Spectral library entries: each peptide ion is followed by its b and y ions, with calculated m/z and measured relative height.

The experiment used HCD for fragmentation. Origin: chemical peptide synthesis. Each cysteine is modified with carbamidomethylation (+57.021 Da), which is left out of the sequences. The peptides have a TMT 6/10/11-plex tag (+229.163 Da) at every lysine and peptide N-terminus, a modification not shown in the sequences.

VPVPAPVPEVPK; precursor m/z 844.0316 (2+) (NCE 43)
473.33;100.0% [y2+]
329.24;57.0% [b1+]
798.49;32.0% [y5+]
525.36;18.0% [b3+]
376.28;15.0% [y1+]
426.29;15.0% [b2+]
572.40;12.0% [y3+]
693.45;7.0% [b5+]
994.61;3.0% [y7+]
701.44;2.0% [y4+]
889.57;2.0% [b7+]
1162.70;2.0% [y9+]
897.56;1.0% [y6+]

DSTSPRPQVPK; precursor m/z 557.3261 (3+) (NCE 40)
473.33;100.0% [y2+]
620.31;37.5% [b4+]
663.39;32.5% [y10++]
376.28;30.0% [y1+]
797.51;22.5% [y5+]
345.20;17.5% [b1+]
437.24;17.5% [b6++]
533.28;12.5% [b3+]
572.40;12.5% [y3+]
237.17;7.5% [y2++]
432.23;7.5% [b2+]
525.83;7.5% [y7++]
549.79;5.0% [b8++]
569.35;5.0% [y8++]
599.32;5.0% [b9++]
619.87;5.0% [y9++]
399.26;2.5% [y5++]
1197.64;2.5% [b9+]

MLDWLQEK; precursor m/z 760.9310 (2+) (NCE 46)
589.32;100.0% [b3+]
361.21;48.0% [b1+]
376.28;22.0% [y1+]
474.29;16.0% [b2+]
775.40;13.0% [b4+]
505.32;12.0% [y2+]
633.38;9.0% [y3+]
746.46;6.0% [y4+]
888.49;4.0% [b5+]
932.54;3.0% [y5+]
1016.54;1.0% [b6+]

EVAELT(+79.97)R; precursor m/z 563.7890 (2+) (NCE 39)
658.36;100.0% [b4+]
529.32;53.0% [b3+]
175.12;52.0% [y1+]
359.21;51.0% [b1+]
458.28;36.0% [b2+]
771.45;18.0% [b5+]

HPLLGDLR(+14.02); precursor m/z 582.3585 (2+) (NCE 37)
302.22;100.0% [y2+]
367.23;54.0% [b1+]
797.49;36.0% [y7+]
189.13;22.0% [y1+]
862.50;20.0% [b6+]
577.37;5.0% [b3+]
431.75;4.0% [b6++]
690.45;3.0% [b4+]
587.35;2.0% [y5+]
747.47;2.0% [b5+]
975.58;2.0% [b7+]
464.28;1.0% [b2+]
474.27;1.0% [y4+]
700.44;1.0% [y6+]

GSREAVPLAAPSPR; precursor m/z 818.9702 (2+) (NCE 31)
1181.68;100.0% [b10+]
591.35;48.4% [b10++]
978.57;43.8% [y10+]
1107.62;43.8% [y11+]
808.47;42.2% [y8+]
272.17;40.6% [y2+]
683.39;40.6% [b12++]
175.12;37.5% [y1+]
829.47;37.5% [b6+]
1110.65;37.5% [b9+]
530.32;34.4% [b3+]
1365.77;31.2% [b12+]
456.26;29.7% [y4+]
731.91;29.7% [b13++]
659.37;21.9% [b4+]
555.83;20.3% [b9++]
527.29;17.2% [y5+]
907.54;14.1% [y9+]
730.40;12.5% [b5+]
1039.61;12.5% [b8+]
520.31;9.4% [b8++]
598.33;9.4% [y6+]
639.87;9.4% [b11++]
675.88;9.4% [y13++]
463.77;6.2% [b7++]
287.19;4.7% [b1+]
632.36;4.7% [y12++]

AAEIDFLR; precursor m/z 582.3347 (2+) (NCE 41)
729.40;100.0% [b5+]
435.27;78.0% [y3+]
175.12;77.0% [y1+]
501.29;56.0% [b3+]
301.21;21.0% [b1+]
372.24;17.0% [b2+]
614.37;15.0% [b4+]
663.38;12.0% [y5+]
876.47;12.0% [b6+]
863.46;8.0% [y7+]
288.20;7.0% [y2+]
550.30;5.0% [y4+]
792.43;3.0% [y6+]

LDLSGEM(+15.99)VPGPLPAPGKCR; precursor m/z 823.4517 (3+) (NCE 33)
689.89;100.0% [y11++]
1014.57;30.8% [y7+]
507.79;25.6% [y7++]
844.46;23.1% [b6+]
991.50;20.5% [b7+]
1090.57;20.5% [b8+]
458.28;15.4% [b2+]
1378.78;15.4% [y11+]
612.86;12.8% [y9++]
658.40;12.8% [b4+]
846.48;12.8% [y5+]
423.74;10.3% [y5++]
571.37;7.7% [b3+]
175.12;5.1% [y1+]
343.25;5.1% [b1+]
641.37;5.1% [y10++]
715.42;5.1% [b5+]
739.43;5.1% [y12++]
917.52;5.1% [y6+]
1224.71;5.1% [y9+]
1281.73;5.1% [y10+]
1006.04;2.6% [y17++]
1063.55;2.6% [y18++]
1244.64;2.6% [b10+]

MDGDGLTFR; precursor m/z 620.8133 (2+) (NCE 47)
175.12;100.0% [y1+]
593.34;61.0% [y5+]
705.31;47.0% [b5+]
648.29;44.0% [b4+]
476.24;32.0% [b2+]
361.21;18.0% [b1+]
765.39;16.0% [y7+]
322.19;14.0% [y2+]
533.26;11.0% [b3+]
818.39;8.0% [b6+]
423.24;5.0% [y3+]
536.32;2.0% [y4+]
880.42;2.0% [y8+]
919.44;1.0% [b7+]

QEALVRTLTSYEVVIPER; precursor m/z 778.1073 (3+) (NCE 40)
810.94;100.0% [b12++]
175.12;97.0% [y1+]
860.48;48.0% [b13++]
671.39;41.0% [b4+]
401.21;40.0% [y3+]
558.31;30.0% [b3+]
712.44;26.0% [y6+]
770.46;22.0% [b5+]
487.27;21.0% [b2+]
746.42;20.0% [b11++]
910.01;19.0% [b14++]
1091.57;19.0% [y9+]
514.30;18.0% [y4+]
841.48;18.0% [y7+]
1192.62;18.0% [y10+]
613.37;17.0% [y5+]
1004.54;14.0% [y8+]
358.23;13.0% [b1+]
664.89;12.0% [b10++]
1406.75;12.0% [y12+]
923.53;11.0% [y16++]
1079.60;10.0% [b17++]
463.78;9.0% [b6++]
966.55;9.0% [b15++]
988.05;8.0% [y17++]
1305.70;8.0% [y11+]
621.37;6.0% [b9++]
1027.61;6.0% [b7+]
1620.88;5.0% [b12+]
1140.69;4.0% [b8+]
570.85;3.0% [b8++]
781.93;3.0% [y13++]
831.46;3.0% [y14++]
888.01;3.0% [y15++]

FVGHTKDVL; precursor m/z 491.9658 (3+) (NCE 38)
533.33;100.0% [b3+]
335.70;30.2% [b4++]
377.24;28.3% [b1+]
386.22;15.1% [b5++]
476.31;15.1% [b2+]
804.50;15.1% [y5+]
622.36;13.2% [b7++]
703.46;11.3% [y4+]
231.17;5.7% [y2+]
670.39;5.7% [b4+]
132.10;3.8% [y1+]
471.28;3.8% [y6++]
564.85;3.8% [b6++]

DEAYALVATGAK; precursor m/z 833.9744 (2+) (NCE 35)
345.20;100.0% [b1+]
779.38;98.0% [b5+]
676.42;77.0% [y5+]
892.46;76.0% [b6+]
545.28;62.0% [b3+]
708.34;61.0% [b4+]
474.24;56.0% [b2+]
991.53;48.0% [b7+]
504.33;47.0% [y3+]
376.28;44.0% [y1+]
605.38;43.0% [y4+]
775.49;40.0% [y6+]
888.57;32.0% [y7+]
959.61;27.0% [y8+]
447.31;19.0% [y2+]
1062.57;19.0% [b8+]
1122.67;11.0% [y9+]
1193.71;8.0% [y10+]
1220.64;7.0% [b10+]